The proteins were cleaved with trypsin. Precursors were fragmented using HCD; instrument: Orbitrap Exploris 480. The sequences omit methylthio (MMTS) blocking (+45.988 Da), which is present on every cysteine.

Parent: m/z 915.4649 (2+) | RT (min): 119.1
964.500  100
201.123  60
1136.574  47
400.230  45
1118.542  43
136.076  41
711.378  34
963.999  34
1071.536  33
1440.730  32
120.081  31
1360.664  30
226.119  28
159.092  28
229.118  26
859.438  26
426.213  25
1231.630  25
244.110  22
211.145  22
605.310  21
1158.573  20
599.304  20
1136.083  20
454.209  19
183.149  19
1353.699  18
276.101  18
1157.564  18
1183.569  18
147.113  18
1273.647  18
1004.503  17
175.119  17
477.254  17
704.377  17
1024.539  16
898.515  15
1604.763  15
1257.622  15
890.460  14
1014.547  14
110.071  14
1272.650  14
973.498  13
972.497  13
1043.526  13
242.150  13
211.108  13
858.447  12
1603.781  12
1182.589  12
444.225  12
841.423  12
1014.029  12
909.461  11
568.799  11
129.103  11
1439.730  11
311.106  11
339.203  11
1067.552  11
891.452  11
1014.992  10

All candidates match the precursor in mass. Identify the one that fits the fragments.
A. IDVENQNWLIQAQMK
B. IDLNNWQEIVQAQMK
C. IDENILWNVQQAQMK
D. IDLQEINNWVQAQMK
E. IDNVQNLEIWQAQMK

D.

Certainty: 99%
Peak assignments: 129.103 y1-H2O | 147.113 y1 | 159.092 Imm-W | 201.123 a2 | 211.108 b2-H2O | 229.118 b2 | 477.254 y4 | 599.304 b5 | 605.310 y5 | 704.377 y6 | 890.460 y7 | 1004.503 y8 | 1118.542 y9 | 1231.630 y10 | 1353.699 b11 | 1360.664 y11
Probable co-eluting peptide: SGMISGLDFSDVMVTIR [z=2] - 175.119 y1 | 276.101 b3 | 1067.552 y9 | 1182.589 y10 | 1439.730 y13